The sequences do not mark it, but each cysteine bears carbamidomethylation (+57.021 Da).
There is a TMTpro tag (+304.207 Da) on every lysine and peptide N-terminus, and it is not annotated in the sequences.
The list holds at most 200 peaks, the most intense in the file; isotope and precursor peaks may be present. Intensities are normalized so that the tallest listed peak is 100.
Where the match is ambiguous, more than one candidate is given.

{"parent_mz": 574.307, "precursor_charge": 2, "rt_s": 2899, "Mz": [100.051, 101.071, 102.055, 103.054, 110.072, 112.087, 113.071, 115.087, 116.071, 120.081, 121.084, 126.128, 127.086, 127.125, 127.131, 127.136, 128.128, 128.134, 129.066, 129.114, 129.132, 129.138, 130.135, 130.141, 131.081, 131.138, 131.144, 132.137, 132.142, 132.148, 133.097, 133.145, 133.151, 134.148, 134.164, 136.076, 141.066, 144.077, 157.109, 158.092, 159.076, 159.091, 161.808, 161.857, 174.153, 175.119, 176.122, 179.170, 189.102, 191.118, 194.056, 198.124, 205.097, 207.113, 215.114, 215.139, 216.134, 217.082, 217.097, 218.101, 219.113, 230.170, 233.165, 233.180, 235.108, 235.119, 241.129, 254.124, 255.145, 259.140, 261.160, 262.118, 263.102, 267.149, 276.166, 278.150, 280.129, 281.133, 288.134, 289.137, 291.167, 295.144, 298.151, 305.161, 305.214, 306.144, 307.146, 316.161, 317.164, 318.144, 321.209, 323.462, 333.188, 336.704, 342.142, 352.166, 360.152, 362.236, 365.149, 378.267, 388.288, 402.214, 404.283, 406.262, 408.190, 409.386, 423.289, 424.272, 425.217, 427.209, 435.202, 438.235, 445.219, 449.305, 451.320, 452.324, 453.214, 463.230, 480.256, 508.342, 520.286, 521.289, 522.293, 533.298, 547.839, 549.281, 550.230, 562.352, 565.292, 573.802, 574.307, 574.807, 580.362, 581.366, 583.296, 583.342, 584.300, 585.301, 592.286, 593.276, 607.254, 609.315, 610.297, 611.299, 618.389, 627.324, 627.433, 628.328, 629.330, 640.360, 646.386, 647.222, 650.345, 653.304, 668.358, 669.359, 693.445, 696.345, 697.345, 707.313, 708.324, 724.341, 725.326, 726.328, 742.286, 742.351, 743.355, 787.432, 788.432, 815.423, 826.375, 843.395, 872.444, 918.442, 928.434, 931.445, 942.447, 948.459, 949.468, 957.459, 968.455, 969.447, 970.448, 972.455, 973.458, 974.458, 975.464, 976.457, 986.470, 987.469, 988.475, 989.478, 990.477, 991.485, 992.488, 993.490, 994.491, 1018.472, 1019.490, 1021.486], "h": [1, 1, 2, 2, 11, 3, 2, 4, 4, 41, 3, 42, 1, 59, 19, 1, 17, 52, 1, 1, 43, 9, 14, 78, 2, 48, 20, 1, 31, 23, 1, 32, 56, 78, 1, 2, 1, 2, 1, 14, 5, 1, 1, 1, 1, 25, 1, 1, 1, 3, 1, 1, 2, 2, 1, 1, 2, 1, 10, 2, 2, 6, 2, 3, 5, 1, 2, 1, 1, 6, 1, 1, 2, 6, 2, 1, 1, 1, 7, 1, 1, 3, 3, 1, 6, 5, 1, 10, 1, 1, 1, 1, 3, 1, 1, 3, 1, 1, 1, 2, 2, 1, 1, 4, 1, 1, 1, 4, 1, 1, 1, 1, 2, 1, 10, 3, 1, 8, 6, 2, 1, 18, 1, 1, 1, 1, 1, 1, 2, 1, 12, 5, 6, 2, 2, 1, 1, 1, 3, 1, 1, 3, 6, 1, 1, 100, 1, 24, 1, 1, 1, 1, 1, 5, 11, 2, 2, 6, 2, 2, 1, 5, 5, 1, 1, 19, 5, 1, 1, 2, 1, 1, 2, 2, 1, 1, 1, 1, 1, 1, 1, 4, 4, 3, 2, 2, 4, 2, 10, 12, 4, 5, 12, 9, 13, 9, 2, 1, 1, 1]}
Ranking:
1. TN[Deamidated]FFGTR (prob. 99%)
Calculated mass: 1146.5994 Da | Intensity explained: 79% | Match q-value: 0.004 | Species: Homo sapiens | Measured neutral mass: 1146.599 Da
Labelled peaks: 112.087 -> R-NH3 immonium, 120.081 -> F immonium, 121.084 -> F immonium 13C, 126.128 -> reporter ion, 127.125 -> reporter ion, 127.131 -> reporter ion, 127.136 -> reporter ion, 128.128 -> reporter ion, 128.134 -> reporter ion, 129.114 -> R immonium, 129.132 -> reporter ion, 129.138 -> reporter ion, 130.135 -> reporter ion, 130.141 -> reporter ion, 131.081 -> internal GT-CO, 131.138 -> reporter ion, 131.144 -> reporter ion, 132.137 -> reporter ion, 132.142 -> reporter ion, 132.148 -> reporter ion, 133.145 -> reporter ion, 133.151 -> reporter ion, 134.148 -> reporter ion, 141.066 -> internal GT-H2O, 157.109 -> y1-H2O, 158.092 -> y1-NH3, 159.076 -> internal GT, 175.119 -> y1, 176.122 -> y1 13C, 205.097 -> internal FG, 235.108 -> internal N[Deamidated]F-CO, 259.140 -> y2-NH3, 263.102 -> internal N[Deamidated]F, 267.149 -> internal FF-CO, 276.166 -> y2, 288.134 -> internal FGT-H2O, 289.137 -> internal FGT-H2O 13C, 295.144 -> internal FF, 305.161 -> y5-H2O++, 305.214 -> tag ion, 306.144 -> internal FGT, 307.146 -> internal FGT 13C, 316.161 -> y3-NH3, 317.164 -> y3-NH3 13C, 333.188 -> y3, 352.166 -> internal FFG, 378.267 -> a1, 406.262 -> b1, 453.214 -> internal FFGT, 463.230 -> y4-NH3, 480.256 -> y4, 521.289 -> b2, 522.293 -> b2 13C, 574.307 -> precursor++, 574.807 -> precursor++ 13C, 609.315 -> y5-H2O, 610.297 -> y5-NH3, 611.299 -> y5-NH3 13C, 627.324 -> y5, 628.328 -> y5 13C, 629.330 -> y5 13C2, 640.360 -> a3, 650.345 -> b3-H2O, 668.358 -> b3, 669.359 -> b3 13C, 724.341 -> y6-H2O, 725.326 -> y6-NH3, 726.328 -> y6-NH3 13C, 742.351 -> y6, 743.355 -> y6 13C, 787.432 -> a4, 788.432 -> a4 13C, 815.423 -> b4, 872.444 -> b5

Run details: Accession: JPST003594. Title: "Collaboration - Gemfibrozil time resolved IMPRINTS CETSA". The sample was sourced from Homo sapiens. enzyme=trypsin. How were the spectra acquired? On Q Exactive, using HCD.